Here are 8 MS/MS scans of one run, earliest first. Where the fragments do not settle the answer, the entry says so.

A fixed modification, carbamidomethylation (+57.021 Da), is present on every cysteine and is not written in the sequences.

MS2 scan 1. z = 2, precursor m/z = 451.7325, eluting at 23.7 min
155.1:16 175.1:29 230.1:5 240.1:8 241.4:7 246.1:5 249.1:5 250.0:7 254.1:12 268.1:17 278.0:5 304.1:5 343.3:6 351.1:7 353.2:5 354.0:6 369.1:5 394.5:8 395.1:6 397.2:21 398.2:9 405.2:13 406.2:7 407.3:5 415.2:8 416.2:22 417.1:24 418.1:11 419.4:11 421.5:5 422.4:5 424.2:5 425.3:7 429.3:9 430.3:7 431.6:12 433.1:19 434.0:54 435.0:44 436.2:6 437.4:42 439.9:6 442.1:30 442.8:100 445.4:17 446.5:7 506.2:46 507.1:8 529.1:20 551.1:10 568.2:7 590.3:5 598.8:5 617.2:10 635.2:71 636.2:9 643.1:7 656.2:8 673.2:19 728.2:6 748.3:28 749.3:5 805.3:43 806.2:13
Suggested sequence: PGIETTER [high]
PTMs: none | Precursor neutral mass: 901.450 Da
Ion assignments:
155.1 16 b2
175.1 29 y1
230.1 5 ?
240.1 8 a3
241.4 7 ?
246.1 5 ?
249.1 5 ?
250.0 7 ?
254.1 12 ?
268.1 17 b3
278.0 5 ?
304.1 5 y2
343.3 6 ?
351.1 7 ?
353.2 5 ?
354.0 6 ?
369.1 5 ?
394.5 8 ?
395.1 6 ?
397.2 21 b4
398.2 9 ?
405.2 13 y3
406.2 7 ?
407.3 5 ?
415.2 8 ?
416.2 22 ?
417.1 24 ?
418.1 11 ?
419.4 11 ?
421.5 5 ?
422.4 5 ?
424.2 5 ?
425.3 7 ?
429.3 9 ?
430.3 7 ?
431.6 12 ?
433.1 19 ?
434.0 54 ?
435.0 44 ?
436.2 6 ?
437.4 42 ?
439.9 6 ?
442.1 30 ?
442.8 100 p-H2O++
445.4 17 ?
446.5 7 ?
506.2 46 y4
507.1 8 y4 13C
529.1 20 ?
551.1 10 ?
568.2 7 ?
590.3 5 ?
598.8 5 ?
617.2 10 y5-H2O
635.2 71 y5
636.2 9 y5 13C
643.1 7 ?
656.2 8 ?
673.2 19 ?
728.2 6 b7
748.3 28 y6
749.3 5 y6 13C
805.3 43 y7
806.2 13 y7 13C

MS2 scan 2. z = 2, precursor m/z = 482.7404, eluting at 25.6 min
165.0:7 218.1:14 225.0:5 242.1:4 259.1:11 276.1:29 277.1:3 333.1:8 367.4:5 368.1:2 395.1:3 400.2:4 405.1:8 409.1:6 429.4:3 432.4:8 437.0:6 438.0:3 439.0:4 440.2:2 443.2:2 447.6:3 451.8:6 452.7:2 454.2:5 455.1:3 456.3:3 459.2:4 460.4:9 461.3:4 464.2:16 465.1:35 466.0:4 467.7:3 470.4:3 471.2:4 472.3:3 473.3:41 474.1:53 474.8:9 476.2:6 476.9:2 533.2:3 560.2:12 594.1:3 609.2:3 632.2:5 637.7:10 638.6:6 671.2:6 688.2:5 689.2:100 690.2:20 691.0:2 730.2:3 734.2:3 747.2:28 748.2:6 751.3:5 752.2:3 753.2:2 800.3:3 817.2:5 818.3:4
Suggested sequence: FQEQVN(deam)AK [high]
PTMs: deamidation on N6 | Precursor neutral mass: 963.466 Da
Ion assignments:
165.0 7 ?
218.1 14 y2
225.0 5 ?
242.1 4 ?
259.1 11 b2-NH3
276.1 29 b2
277.1 3 ?
333.1 8 y3
367.4 5 ?
368.1 2 ?
395.1 3 ?
400.2 4 ?
405.1 8 b3
409.1 6 ?
429.4 3 ?
432.4 8 ?
437.0 6 ?
438.0 3 ?
439.0 4 ?
440.2 2 ?
443.2 2 ?
447.6 3 ?
451.8 6 ?
452.7 2 ?
454.2 5 ?
455.1 3 ?
456.3 3 ?
459.2 4 ?
460.4 9 ?
461.3 4 ?
464.2 16 ?
465.1 35 ?
466.0 4 ?
467.7 3 ?
470.4 3 ?
471.2 4 ?
472.3 3 ?
473.3 41 ?
474.1 53 p-H2O++
474.8 9 ?
476.2 6 ?
476.9 2 ?
533.2 3 b4
560.2 12 y5
594.1 3 ?
609.2 3 ?
632.2 5 b5
637.7 10 ?
638.6 6 ?
671.2 6 ?
688.2 5 ?
689.2 100 y6
690.2 20 y6 13C
691.0 2 ?
730.2 3 ?
734.2 3 ?
747.2 28 b6
748.2 6 b6 13C
751.3 5 ?
752.2 3 ?
753.2 2 ?
800.3 3 ?
817.2 5 y7
818.3 4 ?

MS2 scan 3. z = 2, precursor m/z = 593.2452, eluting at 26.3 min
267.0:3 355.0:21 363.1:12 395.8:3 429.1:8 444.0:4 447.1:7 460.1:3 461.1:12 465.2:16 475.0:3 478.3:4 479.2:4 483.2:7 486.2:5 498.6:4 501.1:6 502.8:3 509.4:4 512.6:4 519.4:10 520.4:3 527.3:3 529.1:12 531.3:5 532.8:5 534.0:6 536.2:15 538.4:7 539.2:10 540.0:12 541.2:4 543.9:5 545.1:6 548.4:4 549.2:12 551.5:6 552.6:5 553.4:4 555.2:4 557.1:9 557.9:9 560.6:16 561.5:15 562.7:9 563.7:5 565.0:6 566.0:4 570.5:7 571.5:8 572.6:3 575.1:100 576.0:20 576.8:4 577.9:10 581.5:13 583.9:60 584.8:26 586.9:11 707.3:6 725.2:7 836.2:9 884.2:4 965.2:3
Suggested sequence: GYEEM(ox)VNN(deam)GR [medium]; GYEEM(ox)VN(deam)NGR [very low]
Precursor neutral mass: 1184.476 Da
Ion assignments under the best match:
267.0 3 ?
355.0 21 ?
363.1 12 ?
395.8 3 ?
429.1 8 ?
444.0 4 y4-NH3
447.1 7 ?
460.1 3 ?
461.1 12 y4 or b4-H2O
465.2 16 ?
475.0 3 ?
478.3 4 ?
479.2 4 b4
483.2 7 ?
486.2 5 ?
498.6 4 ?
501.1 6 ?
502.8 3 ?
509.4 4 ?
512.6 4 ?
519.4 10 ?
520.4 3 ?
527.3 3 ?
529.1 12 ?
531.3 5 ?
532.8 5 ?
534.0 6 ?
536.2 15 ?
538.4 7 ?
539.2 10 ?
540.0 12 ?
541.2 4 ?
543.9 5 ?
545.1 6 ?
548.4 4 ?
549.2 12 ?
551.5 6 ?
552.6 5 ?
553.4 4 ?
555.2 4 ?
557.1 9 ?
557.9 9 ?
560.6 16 ?
561.5 15 ?
562.7 9 ?
563.7 5 ?
565.0 6 ?
566.0 4 ?
570.5 7 ?
571.5 8 ?
572.6 3 ?
575.1 100 ?
576.0 20 ?
576.8 4 ?
577.9 10 ?
581.5 13 ?
583.9 60 p-H2O++
584.8 26 ?
586.9 11 ?
707.3 6 ?
725.2 7 b6
836.2 9 y7
884.2 4 ?
965.2 3 y8

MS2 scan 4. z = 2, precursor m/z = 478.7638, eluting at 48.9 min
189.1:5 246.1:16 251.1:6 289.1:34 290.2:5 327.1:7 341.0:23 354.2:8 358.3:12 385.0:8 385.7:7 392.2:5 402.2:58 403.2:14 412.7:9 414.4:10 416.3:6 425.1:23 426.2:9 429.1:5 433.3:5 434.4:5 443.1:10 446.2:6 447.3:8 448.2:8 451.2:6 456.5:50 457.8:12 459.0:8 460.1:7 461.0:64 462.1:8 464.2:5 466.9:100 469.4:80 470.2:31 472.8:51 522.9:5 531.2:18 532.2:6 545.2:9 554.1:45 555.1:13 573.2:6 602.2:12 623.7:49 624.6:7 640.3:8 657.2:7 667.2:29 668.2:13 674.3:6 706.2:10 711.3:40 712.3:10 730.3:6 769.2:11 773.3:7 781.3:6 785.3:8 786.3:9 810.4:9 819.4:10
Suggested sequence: HLW(diox)LEVK [fairly high]
PTMs: dioxidation on W3 | Precursor neutral mass: 955.513 Da
Ion assignments:
189.1 5 ?
246.1 16 y2
251.1 6 b2
289.1 34 ?
290.2 5 ?
327.1 7 ?
341.0 23 ?
354.2 8 ?
358.3 12 ?
385.0 8 ?
385.7 7 ?
392.2 5 ?
402.2 58 ?
403.2 14 ?
412.7 9 ?
414.4 10 ?
416.3 6 ?
425.1 23 ?
426.2 9 ?
429.1 5 ?
433.3 5 ?
434.4 5 ?
443.1 10 ?
446.2 6 ?
447.3 8 ?
448.2 8 ?
451.2 6 b3-H2O
456.5 50 ?
457.8 12 ?
459.0 8 ?
460.1 7 ?
461.0 64 ?
462.1 8 ?
464.2 5 ?
466.9 100 ?
469.4 80 ?
470.2 31 ?
472.8 51 ?
522.9 5 ?
531.2 18 ?
532.2 6 ?
545.2 9 ?
554.1 45 ?
555.1 13 ?
573.2 6 ?
602.2 12 ?
623.7 49 ?
624.6 7 ?
640.3 8 ?
657.2 7 ?
667.2 29 ?
668.2 13 ?
674.3 6 ?
706.2 10 y5
711.3 40 b5
712.3 10 b5 13C
730.3 6 ?
769.2 11 ?
773.3 7 ?
781.3 6 ?
785.3 8 ?
786.3 9 ?
810.4 9 b6
819.4 10 y6

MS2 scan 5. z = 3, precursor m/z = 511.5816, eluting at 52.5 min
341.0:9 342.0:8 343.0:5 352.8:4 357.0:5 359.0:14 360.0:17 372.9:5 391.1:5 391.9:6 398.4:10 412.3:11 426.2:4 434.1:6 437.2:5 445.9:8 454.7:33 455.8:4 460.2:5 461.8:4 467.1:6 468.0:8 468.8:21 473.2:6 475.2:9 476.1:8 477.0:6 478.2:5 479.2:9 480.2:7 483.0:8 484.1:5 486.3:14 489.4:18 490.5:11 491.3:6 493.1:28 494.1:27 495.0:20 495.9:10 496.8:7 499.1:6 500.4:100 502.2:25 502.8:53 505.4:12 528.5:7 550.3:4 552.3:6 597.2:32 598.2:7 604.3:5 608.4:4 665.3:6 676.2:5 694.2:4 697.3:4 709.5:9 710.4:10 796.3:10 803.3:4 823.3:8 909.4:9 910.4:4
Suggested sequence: KISW(diox)M(ox)EIYTGEK [very low]
Precursor neutral mass: 1531.723 Da
Ion assignments:
341.0 9 ?
342.0 8 ?
343.0 5 ?
352.8 4 ?
357.0 5 ?
359.0 14 ?
360.0 17 ?
372.9 5 ?
391.1 5 ?
391.9 6 ?
398.4 10 ?
412.3 11 b6++
426.2 4 ?
434.1 6 y4
437.2 5 ?
445.9 8 ?
454.7 33 ?
455.8 4 ?
460.2 5 ?
461.8 4 ?
467.1 6 ?
468.0 8 ?
468.8 21 b7++
473.2 6 ?
475.2 9 ?
476.1 8 ?
477.0 6 ?
478.2 5 ?
479.2 9 ?
480.2 7 ?
483.0 8 ?
484.1 5 ?
486.3 14 ?
489.4 18 ?
490.5 11 ?
491.3 6 ?
493.1 28 ?
494.1 27 ?
495.0 20 ?
495.9 10 ?
496.8 7 ?
499.1 6 ?
500.4 100 ?
502.2 25 ?
502.8 53 ?
505.4 12 ?
528.5 7 ?
550.3 4 ?
552.3 6 ?
597.2 32 y5
598.2 7 y5 13C
604.3 5 ?
608.4 4 ?
665.3 6 ?
676.2 5 ?
694.2 4 ?
697.3 4 ?
709.5 9 ?
710.4 10 y6
796.3 10 ?
803.3 4 ?
823.3 8 b6
909.4 9 ?
910.4 4 ?

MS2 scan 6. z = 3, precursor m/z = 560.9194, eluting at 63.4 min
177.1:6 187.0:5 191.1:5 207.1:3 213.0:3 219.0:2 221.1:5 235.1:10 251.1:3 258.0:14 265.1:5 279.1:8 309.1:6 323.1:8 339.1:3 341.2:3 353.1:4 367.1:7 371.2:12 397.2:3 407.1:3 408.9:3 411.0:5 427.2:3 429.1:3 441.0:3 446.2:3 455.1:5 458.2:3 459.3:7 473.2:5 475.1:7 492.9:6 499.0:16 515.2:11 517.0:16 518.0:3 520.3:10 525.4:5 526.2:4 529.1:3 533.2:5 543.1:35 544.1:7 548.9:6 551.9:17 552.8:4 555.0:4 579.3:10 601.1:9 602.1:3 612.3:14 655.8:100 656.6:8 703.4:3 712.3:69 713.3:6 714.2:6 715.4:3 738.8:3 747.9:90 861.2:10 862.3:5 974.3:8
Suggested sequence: DAALSCDQFFVN(deam)HR [fairly high]
PTMs: deamidation on N12 | Precursor neutral mass: 1679.736 Da
Ion assignments:
177.1 6 ?
187.0 5 b2
191.1 5 ?
207.1 3 ?
213.0 3 ?
219.0 2 ?
221.1 5 ?
235.1 10 ?
251.1 3 ?
258.0 14 b3
265.1 5 ?
279.1 8 ?
309.1 6 ?
323.1 8 ?
339.1 3 ?
341.2 3 ?
353.1 4 b4-H2O
367.1 7 ?
371.2 12 b4
397.2 3 ?
407.1 3 ?
408.9 3 ?
411.0 5 ?
427.2 3 y3
429.1 3 ?
441.0 3 ?
446.2 3 ?
455.1 5 ?
458.2 3 b5
459.3 7 ?
473.2 5 ?
475.1 7 ?
492.9 6 ?
499.0 16 y12+++
515.2 11 ?
517.0 16 ?
518.0 3 ?
520.3 10 ?
525.4 5 ?
526.2 4 ?
529.1 3 ?
533.2 5 ?
543.1 35 ?
544.1 7 ?
548.9 6 ?
551.9 17 ?
552.8 4 ?
555.0 4 ?
579.3 10 ?
601.1 9 ?
602.1 3 ?
612.3 14 y9++
655.8 100 y10++
656.6 8 ?
703.4 3 ?
712.3 69 y11++
713.3 6 ?
714.2 6 ?
715.4 3 ?
738.8 3 ?
747.9 90 y12++
861.2 10 b8
862.3 5 b8 13C
974.3 8 ?

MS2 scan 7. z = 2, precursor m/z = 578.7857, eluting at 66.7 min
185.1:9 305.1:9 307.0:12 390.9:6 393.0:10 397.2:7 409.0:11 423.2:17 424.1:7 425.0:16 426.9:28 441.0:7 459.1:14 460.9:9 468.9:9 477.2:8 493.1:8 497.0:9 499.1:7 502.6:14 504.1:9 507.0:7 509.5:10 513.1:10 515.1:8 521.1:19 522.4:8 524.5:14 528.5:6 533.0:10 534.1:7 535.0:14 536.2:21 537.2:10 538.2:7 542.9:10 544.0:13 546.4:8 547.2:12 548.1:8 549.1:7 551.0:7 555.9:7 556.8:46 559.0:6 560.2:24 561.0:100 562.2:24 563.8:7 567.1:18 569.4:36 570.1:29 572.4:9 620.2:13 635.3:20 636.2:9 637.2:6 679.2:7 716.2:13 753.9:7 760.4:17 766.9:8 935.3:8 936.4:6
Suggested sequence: GYGGWVLTM(ox)R at M+1 [low]
Precursor neutral mass: 1155.557 Da (M+1 peak)
Ion assignments:
185.1 9 ?
305.1 9 y2-NH3
307.0 12 ?
390.9 6 ?
393.0 10 ?
397.2 7 ?
409.0 11 ?
423.2 17 y3
424.1 7 ?
425.0 16 ?
426.9 28 ?
441.0 7 ?
459.1 14 ?
460.9 9 ?
468.9 9 ?
477.2 8 ?
493.1 8 ?
497.0 9 ?
499.1 7 ?
502.6 14 ?
504.1 9 ?
507.0 7 ?
509.5 10 ?
513.1 10 ?
515.1 8 ?
521.1 19 b5
522.4 8 ?
524.5 14 ?
528.5 6 ?
533.0 10 ?
534.1 7 ?
535.0 14 ?
536.2 21 y4
537.2 10 y4 13C
538.2 7 ?
542.9 10 ?
544.0 13 ?
546.4 8 ?
547.2 12 ?
548.1 8 ?
549.1 7 ?
551.0 7 ?
555.9 7 ?
556.8 46 ?
559.0 6 ?
560.2 24 ?
561.0 100 ?
562.2 24 ?
563.8 7 ?
567.1 18 ?
569.4 36 p-H2O++
570.1 29 ?
572.4 9 ?
620.2 13 b6
635.3 20 y5
636.2 9 y5 13C
637.2 6 ?
679.2 7 ?
716.2 13 ?
753.9 7 ?
760.4 17 ?
766.9 8 ?
935.3 8 y8
936.4 6 ?

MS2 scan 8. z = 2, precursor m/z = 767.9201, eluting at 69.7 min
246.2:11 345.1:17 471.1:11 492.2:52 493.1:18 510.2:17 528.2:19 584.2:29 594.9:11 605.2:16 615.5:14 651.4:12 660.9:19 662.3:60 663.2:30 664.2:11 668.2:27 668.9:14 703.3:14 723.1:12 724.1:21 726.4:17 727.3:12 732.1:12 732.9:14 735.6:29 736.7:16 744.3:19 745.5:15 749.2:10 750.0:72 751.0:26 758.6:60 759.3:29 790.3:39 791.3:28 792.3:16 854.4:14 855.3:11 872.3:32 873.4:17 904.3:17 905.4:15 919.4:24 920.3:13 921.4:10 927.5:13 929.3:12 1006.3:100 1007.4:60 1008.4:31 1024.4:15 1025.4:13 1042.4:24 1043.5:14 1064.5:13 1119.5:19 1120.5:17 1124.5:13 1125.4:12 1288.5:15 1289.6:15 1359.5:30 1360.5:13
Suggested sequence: LTSLLSEQGIM(ox)VAR at M+1 [high]
PTMs: oxidation on M11 | Precursor neutral mass: 1533.826 Da (M+1 peak)
Ion assignments:
246.2 11 y2
345.1 17 y3
471.1 11 ?
492.2 52 y4
493.1 18 y4 13C
510.2 17 b5-H2O
528.2 19 b5
584.2 29 ?
594.9 11 ?
605.2 16 y5
615.5 14 ?
651.4 12 ?
660.9 19 ?
662.3 60 y6
663.2 30 y6 13C
664.2 11 ?
668.2 27 ?
668.9 14 ?
703.3 14 ?
723.1 12 ?
724.1 21 ?
726.4 17 b7-H2O
727.3 12 ?
732.1 12 ?
732.9 14 ?
735.6 29 ?
736.7 16 ?
744.3 19 b7
745.5 15 ?
749.2 10 ?
750.0 72 ?
751.0 26 ?
758.6 60 p-H2O++
759.3 29 ?
790.3 39 y7
791.3 28 ?
792.3 16 ?
854.4 14 b8-H2O
855.3 11 ?
872.3 32 b8
873.4 17 b8 13C
904.3 17 ?
905.4 15 ?
919.4 24 y8
920.3 13 y8 13C
921.4 10 ?
927.5 13 ?
929.3 12 b9
1006.3 100 y9
1007.4 60 y9 13C
1008.4 31 ?
1024.4 15 b10-H2O
1025.4 13 ?
1042.4 24 b10
1043.5 14 b10 13C
1064.5 13 ?
1119.5 19 y10
1120.5 17 ?
1124.5 13 ?
1125.4 12 ?
1288.5 15 b12
1289.6 15 b12 13C
1359.5 30 b13
1360.5 13 b13 13C

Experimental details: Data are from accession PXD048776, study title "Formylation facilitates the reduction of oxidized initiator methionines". The sample derives from Escherichia coli. Experimental condition: method: C18 nanoLC, Orbitrap Fusion Lumos, positive mode, DDA CID. The protein sample was treated with trypsin for digestion. These are CID spectra. Low-resolution MS/MS; allow 0.5 m/z on fragment masses.